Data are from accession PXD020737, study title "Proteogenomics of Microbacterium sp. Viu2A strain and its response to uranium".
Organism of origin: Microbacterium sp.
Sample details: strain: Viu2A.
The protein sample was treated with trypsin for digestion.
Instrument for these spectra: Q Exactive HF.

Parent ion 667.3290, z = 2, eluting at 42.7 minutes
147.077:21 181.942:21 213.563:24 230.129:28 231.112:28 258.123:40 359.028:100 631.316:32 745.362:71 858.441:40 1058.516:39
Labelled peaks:
258.123  b2-H2O
631.316  y6
745.362  y7
858.441  y8
1058.516  y10
Leading candidate: QFAELNANSPSR
Est. probability: 90%
Chemical formula: C56H88N18O20; Calculated monoisotopic mass: 1332.6422 Da; Precursor error: +0.9 ppm; Intensity explained: 50%; Backbone bonds with an ion: 4 of 11; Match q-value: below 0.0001; Observed mass: 1332.643 Da